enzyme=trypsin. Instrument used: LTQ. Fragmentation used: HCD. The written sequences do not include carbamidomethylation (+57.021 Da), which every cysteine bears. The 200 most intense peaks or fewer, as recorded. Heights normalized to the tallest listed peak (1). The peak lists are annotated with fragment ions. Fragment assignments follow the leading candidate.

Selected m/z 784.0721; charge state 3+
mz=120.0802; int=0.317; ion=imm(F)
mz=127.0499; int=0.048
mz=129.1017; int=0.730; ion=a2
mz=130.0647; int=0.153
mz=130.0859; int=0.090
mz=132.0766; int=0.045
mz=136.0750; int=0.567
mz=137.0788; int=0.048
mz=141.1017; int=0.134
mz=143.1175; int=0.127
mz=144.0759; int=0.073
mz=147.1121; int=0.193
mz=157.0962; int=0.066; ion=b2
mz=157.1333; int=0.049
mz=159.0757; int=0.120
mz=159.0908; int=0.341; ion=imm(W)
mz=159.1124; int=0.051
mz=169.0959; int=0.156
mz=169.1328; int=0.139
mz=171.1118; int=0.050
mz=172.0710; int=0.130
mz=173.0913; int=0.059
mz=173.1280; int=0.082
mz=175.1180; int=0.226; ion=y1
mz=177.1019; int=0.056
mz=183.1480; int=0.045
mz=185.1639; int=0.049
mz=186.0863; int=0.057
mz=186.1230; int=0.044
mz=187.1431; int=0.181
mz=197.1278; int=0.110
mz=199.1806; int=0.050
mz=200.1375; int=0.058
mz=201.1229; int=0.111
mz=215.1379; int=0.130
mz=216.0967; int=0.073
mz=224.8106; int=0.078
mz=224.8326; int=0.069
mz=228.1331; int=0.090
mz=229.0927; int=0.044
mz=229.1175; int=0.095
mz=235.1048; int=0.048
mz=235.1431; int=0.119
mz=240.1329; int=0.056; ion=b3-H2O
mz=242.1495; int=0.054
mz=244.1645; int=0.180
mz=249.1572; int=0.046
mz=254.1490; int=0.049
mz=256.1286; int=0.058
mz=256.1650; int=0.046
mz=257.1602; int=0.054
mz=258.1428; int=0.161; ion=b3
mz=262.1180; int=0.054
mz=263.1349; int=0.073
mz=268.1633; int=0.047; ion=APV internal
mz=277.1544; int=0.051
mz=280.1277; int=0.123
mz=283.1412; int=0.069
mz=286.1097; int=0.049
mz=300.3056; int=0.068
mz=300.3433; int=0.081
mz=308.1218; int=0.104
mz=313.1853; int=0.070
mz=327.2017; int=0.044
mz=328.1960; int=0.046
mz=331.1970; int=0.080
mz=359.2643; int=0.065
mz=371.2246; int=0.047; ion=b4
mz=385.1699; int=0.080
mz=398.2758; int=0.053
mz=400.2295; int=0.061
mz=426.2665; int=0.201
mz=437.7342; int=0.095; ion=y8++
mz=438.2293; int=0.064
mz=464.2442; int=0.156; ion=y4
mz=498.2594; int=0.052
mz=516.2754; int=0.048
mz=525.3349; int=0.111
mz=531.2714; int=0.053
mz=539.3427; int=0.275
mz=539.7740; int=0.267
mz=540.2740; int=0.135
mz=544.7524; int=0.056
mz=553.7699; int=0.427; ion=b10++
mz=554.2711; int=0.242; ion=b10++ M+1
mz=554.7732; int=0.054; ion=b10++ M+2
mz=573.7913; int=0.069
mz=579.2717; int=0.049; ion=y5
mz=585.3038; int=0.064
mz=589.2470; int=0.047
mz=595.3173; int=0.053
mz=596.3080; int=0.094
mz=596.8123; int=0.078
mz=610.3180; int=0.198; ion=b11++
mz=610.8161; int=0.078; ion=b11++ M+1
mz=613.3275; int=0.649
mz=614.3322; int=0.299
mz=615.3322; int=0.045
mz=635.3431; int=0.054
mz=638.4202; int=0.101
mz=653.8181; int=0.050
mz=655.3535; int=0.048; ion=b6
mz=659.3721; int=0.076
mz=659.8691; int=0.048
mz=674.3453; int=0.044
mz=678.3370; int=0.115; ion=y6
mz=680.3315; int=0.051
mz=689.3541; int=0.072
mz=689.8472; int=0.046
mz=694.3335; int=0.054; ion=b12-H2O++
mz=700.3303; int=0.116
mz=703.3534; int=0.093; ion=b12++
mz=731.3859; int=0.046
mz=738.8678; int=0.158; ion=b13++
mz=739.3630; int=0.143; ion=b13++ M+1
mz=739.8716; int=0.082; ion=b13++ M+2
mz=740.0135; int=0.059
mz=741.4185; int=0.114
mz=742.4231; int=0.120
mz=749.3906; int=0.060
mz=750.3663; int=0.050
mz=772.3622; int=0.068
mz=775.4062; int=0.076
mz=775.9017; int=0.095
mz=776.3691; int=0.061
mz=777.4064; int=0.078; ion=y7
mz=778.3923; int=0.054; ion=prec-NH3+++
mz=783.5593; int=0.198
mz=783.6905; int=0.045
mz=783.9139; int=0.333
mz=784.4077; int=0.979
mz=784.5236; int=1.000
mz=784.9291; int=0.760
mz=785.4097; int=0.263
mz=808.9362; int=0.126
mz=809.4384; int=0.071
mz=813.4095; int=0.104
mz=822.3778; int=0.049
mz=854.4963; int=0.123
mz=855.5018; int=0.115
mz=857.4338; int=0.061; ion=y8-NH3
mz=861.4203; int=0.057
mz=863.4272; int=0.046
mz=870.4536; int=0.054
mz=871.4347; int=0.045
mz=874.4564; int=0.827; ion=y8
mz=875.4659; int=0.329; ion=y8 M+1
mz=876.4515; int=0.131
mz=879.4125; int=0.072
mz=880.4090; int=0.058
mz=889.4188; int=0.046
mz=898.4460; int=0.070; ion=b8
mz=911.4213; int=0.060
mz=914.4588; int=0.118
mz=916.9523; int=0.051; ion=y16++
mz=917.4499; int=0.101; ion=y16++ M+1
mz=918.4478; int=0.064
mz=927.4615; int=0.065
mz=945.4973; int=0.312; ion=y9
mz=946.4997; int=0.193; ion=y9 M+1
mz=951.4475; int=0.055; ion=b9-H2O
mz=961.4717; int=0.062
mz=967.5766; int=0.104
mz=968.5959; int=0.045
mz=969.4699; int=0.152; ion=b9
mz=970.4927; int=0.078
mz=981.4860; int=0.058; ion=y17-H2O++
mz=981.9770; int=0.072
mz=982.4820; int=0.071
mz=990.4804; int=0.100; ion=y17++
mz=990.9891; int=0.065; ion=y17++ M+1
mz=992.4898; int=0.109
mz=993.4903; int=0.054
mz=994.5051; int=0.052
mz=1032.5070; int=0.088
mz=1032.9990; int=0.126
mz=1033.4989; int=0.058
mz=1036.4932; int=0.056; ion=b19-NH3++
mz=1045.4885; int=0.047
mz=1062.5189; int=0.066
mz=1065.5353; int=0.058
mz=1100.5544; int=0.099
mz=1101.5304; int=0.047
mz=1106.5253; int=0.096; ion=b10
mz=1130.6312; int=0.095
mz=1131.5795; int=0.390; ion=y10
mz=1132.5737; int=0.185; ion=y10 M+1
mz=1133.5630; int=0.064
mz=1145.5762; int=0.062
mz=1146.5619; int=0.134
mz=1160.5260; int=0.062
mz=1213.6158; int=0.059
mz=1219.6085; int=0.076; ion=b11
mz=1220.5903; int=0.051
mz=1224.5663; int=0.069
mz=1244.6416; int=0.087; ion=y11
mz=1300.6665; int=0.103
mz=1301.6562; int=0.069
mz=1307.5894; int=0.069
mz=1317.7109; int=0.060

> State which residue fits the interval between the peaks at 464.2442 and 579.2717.
The spacing comes out at 115.0275. That corresponds to aspartate (D), residue mass 115.0269.

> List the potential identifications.
VGTLFHQDAHLWAPVVDTTSR
Probability: 99%

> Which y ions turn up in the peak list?
y1, y4, y5, y6, y7, y8, y9, y10, y11, y16 and y17.

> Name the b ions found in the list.
b2, b3, b4, b6, b8, b9, b10, b11, b12 and b13.